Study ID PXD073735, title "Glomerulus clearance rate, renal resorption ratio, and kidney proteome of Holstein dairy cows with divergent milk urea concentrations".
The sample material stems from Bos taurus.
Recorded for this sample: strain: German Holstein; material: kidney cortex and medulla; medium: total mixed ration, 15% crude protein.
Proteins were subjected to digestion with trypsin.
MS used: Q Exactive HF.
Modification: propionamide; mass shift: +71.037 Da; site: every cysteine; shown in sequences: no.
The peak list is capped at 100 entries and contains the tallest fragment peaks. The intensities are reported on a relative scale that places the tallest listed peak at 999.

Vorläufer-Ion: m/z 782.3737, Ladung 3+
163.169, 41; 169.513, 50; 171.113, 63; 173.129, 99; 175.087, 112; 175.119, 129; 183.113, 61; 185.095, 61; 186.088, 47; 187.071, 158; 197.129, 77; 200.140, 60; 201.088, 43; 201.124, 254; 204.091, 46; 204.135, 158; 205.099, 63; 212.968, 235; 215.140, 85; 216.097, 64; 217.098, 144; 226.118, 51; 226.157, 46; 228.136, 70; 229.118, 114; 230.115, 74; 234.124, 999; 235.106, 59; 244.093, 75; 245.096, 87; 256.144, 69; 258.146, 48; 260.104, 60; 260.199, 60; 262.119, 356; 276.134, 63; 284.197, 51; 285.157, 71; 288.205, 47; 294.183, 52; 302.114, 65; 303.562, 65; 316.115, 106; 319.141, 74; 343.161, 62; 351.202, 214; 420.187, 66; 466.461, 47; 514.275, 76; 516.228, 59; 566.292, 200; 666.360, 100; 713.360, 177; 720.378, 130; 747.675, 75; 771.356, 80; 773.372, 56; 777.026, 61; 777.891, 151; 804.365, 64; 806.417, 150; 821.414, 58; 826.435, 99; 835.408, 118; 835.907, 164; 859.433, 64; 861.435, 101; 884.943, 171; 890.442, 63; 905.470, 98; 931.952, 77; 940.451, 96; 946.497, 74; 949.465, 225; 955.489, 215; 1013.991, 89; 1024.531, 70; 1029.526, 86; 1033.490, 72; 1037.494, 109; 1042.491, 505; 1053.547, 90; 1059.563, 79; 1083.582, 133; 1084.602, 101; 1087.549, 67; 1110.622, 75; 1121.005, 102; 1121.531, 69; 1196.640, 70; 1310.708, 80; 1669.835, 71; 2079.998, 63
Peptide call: NFGEEVDDENLKELFSQFGK
Confidence in the match: highly likely
Modified residues: none
Elemental formula: C104H153N25O37
Calculated mass: 2344.0859 Da
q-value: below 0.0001
From protein: Polyadenylate-binding protein (PABPC4, F6RN21)
Measured neutral mass: 2344.099 Da
What each peak is: y2 204.135 | y3 351.202 | y5 566.292 | y6 713.360 | y7 826.435 | y8 955.489 | y9 1083.582 | y11 1310.708 | y12^2 720.378 | y13^2 777.891 | y14^2 835.408 | y15^2 884.943 | y16^2 949.465 | y17^2 1013.991 | y18^2 1042.491 | b2 262.119 | b3 319.141 | y16-18^2 940.451 | y18-18^2 1033.490 | b2-17 245.096 | b3-17 302.114 | a2 234.124 | int(GE) 187.071 | int(NL-28) 200.140 | int(EV-28) 201.124 | int(FG) 205.099 | int(SQ) 216.097 | int(FS-18) 217.098 | int(NL) 228.136 | int(EV) 229.118 | int(FS) 235.106 | int(EN) 244.093 | int(KE) 258.146 | int(QF) 276.134 | int(GEE) 316.115 | int(SQFG) 420.187 | y14^2 M+1 835.907